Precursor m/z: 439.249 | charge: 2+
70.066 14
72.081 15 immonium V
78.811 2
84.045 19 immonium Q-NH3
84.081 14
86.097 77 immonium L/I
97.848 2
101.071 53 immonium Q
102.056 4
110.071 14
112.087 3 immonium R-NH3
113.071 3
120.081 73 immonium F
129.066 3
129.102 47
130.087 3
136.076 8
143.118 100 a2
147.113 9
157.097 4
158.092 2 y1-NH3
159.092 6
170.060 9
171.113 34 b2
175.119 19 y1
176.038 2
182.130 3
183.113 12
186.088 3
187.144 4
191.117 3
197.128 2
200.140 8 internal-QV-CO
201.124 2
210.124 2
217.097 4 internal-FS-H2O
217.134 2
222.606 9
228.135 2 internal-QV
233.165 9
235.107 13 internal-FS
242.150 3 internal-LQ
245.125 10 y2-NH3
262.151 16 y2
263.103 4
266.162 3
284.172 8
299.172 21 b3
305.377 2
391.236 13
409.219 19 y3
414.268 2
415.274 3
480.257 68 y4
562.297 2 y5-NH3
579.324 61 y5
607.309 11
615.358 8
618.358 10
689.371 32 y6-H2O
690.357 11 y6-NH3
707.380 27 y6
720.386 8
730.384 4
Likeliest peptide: GLQVAFSR
Probability: 99%
PTMs: none | Chemical formula: C39H64N12O11 | Monoisotopic mass: 876.4818 Da | Explained intensity: 72% | Backbone bonds with an ion: 6 of 7 | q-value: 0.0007 | Precursor neutral mass: 876.483 Da

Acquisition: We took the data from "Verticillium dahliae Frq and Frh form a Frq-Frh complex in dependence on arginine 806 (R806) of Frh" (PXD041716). Derived from Verticillium dahliae JR2. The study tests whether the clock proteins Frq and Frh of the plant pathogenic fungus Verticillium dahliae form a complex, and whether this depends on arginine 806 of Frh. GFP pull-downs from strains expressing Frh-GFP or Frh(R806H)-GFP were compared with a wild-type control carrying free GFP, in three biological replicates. Digestion protease: trypsin. MS used: Q Exactive HF. Processing: isotope clusters collapsed and converted to charge 1; other peaks left as measured.